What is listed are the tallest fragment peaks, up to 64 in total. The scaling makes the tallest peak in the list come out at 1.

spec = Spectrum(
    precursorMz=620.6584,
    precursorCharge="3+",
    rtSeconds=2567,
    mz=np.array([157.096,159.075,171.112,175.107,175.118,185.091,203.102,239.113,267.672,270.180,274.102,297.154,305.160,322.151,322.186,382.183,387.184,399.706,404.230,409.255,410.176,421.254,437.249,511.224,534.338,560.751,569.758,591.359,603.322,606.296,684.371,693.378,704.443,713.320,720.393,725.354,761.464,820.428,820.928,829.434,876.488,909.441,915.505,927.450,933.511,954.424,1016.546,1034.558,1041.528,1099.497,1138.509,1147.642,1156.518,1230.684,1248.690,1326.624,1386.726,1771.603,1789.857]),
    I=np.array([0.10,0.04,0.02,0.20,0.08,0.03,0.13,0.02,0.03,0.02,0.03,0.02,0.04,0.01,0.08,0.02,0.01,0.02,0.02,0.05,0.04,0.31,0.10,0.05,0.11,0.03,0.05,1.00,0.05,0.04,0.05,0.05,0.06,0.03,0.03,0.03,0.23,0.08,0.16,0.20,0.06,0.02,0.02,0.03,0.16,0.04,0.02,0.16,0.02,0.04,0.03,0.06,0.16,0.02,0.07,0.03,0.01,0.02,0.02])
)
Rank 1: TTSNAHTLTGDGLGIVFR (99%)
Monoisotopic mass: 1858.9537 Da | Mass error: -0.2 ppm | Share of listed intensity explained: 86% | Protein: Succinate dehydrogenase flavoprotein subunit (sdhA, I7FYK4) | Location: 212-229 | Taxon: Mycolicibacterium smegmatis
Fragment matches:
- y1, 175.118
- y2, 322.186
- y3, 421.254
- y4, 534.338
- y4²⁺, 267.672
- y5, 591.359
- y6, 704.443
- y7, 761.464
- y8, 876.488
- y9, 933.511
- y10, 1034.558
- y11, 1147.642
- y12, 1248.690
- y13²⁺, 693.378
- y16²⁺, 829.434
- b2, 203.102
- b7, 713.320
- b9, 927.450
- b11, 1099.497
- b12, 1156.518
- b14, 1326.624
- y2-NH3, 305.160
- y3-NH3, 404.230
- y9-H2O, 915.505
- y10-H2O, 1016.546
- y12-H2O, 1230.684
- y13-H2O²⁺, 684.371
- y16-H2O²⁺, 820.428
- y16-NH3²⁺, 820.928
- b2-H2O, 185.091
- b9-H2O, 909.441
- b12-H2O, 1138.509
- b12-H2O²⁺, 569.758
- a2, 175.107
- internal TG, 159.075
- internal GL, 171.112
- internal HT, 239.113
- internal GIV, 270.180
- internal TGD, 274.102
- internal LTGD, 387.184
- internal SNAH, 410.176

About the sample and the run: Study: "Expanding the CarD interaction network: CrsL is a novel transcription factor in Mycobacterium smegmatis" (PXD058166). Organism of origin: Mycolicibacterium smegmatis. Conditions of this sample: material: cells; genotype: wild type (untagged); time: stationary phase (24 h); medium: Middlebrook 7H9 with 0.2% glycerol and 0.05% Tween 80; extract: anti-FLAG immunoprecipitation eluate. Enzyme: trypsin. Tandem mass spectra were obtained on Orbitrap Fusion Lumos by means of HCD fragmentation.